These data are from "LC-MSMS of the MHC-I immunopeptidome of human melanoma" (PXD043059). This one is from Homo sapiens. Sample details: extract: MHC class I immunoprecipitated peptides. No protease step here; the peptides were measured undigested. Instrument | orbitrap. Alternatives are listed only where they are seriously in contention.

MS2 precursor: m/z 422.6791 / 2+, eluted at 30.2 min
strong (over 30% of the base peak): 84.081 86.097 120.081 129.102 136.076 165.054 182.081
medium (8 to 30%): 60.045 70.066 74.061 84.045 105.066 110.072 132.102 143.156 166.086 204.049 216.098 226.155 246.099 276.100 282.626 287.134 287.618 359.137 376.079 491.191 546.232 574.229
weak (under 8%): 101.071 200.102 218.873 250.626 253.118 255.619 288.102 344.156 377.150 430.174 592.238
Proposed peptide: SQAGM[Oxidation]TAY (prob. 99%)
Molecular formula: C34H53N9O14S
Calculated monoisotopic mass: 843.3433 Da
Error: +0.4 ppm
Bond coverage: 6 of 7
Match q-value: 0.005
Protein: Calponin-3 (CNN3, Q15417)
Position in protein: 175-182
Peak labels: a1 at 60.045 | immonium T at 74.061 | immonium Q-NH3 at 84.045 | immonium Q at 101.071 | immonium Y at 136.076 | y1 at 182.081 | b2 at 216.098 | y2 at 253.118 | int AGM[Oxidation] at 276.100 | b3 at 287.134 | b4 at 344.156 | int AGM[Oxidation]T at 377.150 | b5 at 491.191 | b6-H2O at 574.229 | b6 at 592.238